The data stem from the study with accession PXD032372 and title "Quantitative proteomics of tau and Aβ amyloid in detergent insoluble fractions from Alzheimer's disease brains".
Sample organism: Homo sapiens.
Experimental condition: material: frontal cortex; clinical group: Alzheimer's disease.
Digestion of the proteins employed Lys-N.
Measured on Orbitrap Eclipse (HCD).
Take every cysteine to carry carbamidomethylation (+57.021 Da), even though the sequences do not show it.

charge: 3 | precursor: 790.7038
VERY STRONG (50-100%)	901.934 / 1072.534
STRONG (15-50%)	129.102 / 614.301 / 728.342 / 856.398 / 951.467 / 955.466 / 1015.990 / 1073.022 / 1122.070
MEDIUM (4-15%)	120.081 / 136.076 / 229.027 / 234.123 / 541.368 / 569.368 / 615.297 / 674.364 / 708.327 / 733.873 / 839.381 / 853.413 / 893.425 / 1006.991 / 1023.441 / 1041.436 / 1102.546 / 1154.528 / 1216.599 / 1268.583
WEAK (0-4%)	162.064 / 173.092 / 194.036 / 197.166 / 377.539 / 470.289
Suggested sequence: KQDSSTGSYSINFVQNPNNNR (prob. 90%)
Modifications: none | Chemical formula: C98H152N32O37 | Mass error: -4.2 ppm | Matched intensity: 34% | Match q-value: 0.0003 | Protein match: Tetratricopeptide repeat protein 1 (TTC1, Q99614) | Residues whose order the peaks leave open: K1-S10, P17-R21
Assignments:
120.081: b2-18^2+
136.076: immonium Y
614.301: y5
708.327: b13^2+
728.342: y6
839.381: y7-17
853.413: y15-18^2+
856.398: y7
955.466: y8
1023.441: b10-18
1041.436: b10
1102.546: y9
1154.528: b11
1216.599: y10
1268.583: b12